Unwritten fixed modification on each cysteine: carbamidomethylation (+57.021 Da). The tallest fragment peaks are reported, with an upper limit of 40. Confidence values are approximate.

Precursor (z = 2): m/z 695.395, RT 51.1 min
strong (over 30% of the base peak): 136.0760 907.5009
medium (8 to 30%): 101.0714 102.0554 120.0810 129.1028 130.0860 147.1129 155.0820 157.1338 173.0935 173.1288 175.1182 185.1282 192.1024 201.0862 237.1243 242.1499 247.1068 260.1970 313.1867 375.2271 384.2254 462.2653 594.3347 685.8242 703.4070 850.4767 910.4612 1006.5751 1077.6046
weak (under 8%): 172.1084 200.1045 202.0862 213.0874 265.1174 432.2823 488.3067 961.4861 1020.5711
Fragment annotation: y(1) +R = 175.1182; y(4) +SSI = 462.2653; y(6) +QI = 703.4070; y(7) +F = 850.4767; y(8) +G = 907.5009; y(9) +V = 1006.5751; y(10) +A = 1077.6046; b(2) +AL = 185.1282; b(3) +Q = 313.1867; b(4) +A = 384.2254; y(11)-H2O^2 = 594.3347; a(2) = 157.1338; Imm-Q = 101.0714; Imm-F = 120.0810
Peptide call: ALQAVGFQISSIR
Chance of being right: 0.99
Modified residues: none; Share of listed intensity explained: 41%; Bond coverage: 8 of 12

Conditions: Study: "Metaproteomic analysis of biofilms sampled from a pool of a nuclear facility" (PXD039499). The sample: organism: biofilm bacterial community (Sphingomonas, Caulobacter, Acidovorax); material: biofilm scraped from pool wall; setting: storage pool for radioactive materials in a nuclear facility. Enzymatic digestion was performed using trypsin. Measurements were performed with Q Exactive HF as the instrument.